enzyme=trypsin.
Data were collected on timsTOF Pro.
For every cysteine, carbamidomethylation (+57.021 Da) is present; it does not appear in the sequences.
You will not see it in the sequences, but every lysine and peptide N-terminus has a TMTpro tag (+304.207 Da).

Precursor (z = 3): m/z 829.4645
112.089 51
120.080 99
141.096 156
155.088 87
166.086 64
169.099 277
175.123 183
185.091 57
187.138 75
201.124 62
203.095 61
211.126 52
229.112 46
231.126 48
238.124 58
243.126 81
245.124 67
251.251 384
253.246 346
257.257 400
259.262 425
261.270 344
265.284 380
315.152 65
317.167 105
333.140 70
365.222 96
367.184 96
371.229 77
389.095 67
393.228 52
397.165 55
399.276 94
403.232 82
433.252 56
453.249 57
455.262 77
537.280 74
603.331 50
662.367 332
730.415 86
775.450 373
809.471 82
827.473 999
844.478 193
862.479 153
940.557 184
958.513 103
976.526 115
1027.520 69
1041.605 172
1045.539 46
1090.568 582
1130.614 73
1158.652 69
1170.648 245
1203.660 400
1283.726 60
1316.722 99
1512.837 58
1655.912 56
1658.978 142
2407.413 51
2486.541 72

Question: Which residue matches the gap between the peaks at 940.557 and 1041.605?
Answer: The match is threonine (T): gap 101.048, residue mass 101.048.

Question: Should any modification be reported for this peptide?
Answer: No, none to report.

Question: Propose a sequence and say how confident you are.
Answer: {"ELDLSNNLLETLPANLGLSR": "high, 99%"}

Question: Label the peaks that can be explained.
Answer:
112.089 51 n/a
120.080 99 n/a
141.096 156 n/a
155.088 87 n/a
166.086 64 n/a
169.099 277 n/a
175.123 183 n/a
185.091 57 n/a
187.138 75 n/a
201.124 62 LS internal
203.095 61 n/a
211.126 52 n/a
229.112 46 n/a
231.126 48 n/a
238.124 58 n/a
243.126 81 n/a
245.124 67 y2-NH3
251.251 384 n/a
253.246 346 n/a
257.257 400 n/a
259.262 425 n/a
261.270 344 n/a
265.284 380 n/a
315.152 65 n/a
317.167 105 n/a
333.140 70 n/a
365.222 96 n/a
367.184 96 n/a
371.229 77 LGLS internal
389.095 67 n/a
393.228 52 n/a
397.165 55 n/a
399.276 94 n/a
403.232 82 n/a
433.252 56 n/a
453.249 57 n/a
455.262 77 NNLL internal
537.280 74 n/a
603.331 50 n/a
662.367 332 b3
730.415 86 y7
775.450 373 b4
809.471 82 n/a
827.473 999 y8
844.478 193 b5-H2O
862.479 153 b5
940.557 184 y9
958.513 103 b6-H2O
976.526 115 b6
1027.520 69 n/a
1041.605 172 y10
1045.539 46 n/a
1090.568 582 b7
1130.614 73 n/a
1158.652 69 n/a
1170.648 245 y11
1203.660 400 b8
1283.726 60 y12
1316.722 99 n/a
1512.837 58 n/a
1655.912 56 n/a
1658.978 142 n/a
2407.413 51 n/a
2486.541 72 n/a

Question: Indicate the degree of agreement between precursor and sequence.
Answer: A theoretical m/z of 829.4644 puts the error at +0.2 ppm.

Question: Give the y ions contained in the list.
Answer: y7, y8, y9, y10, y11 and y12.

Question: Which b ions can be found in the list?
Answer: b3, b4, b5, b6, b7 and b8.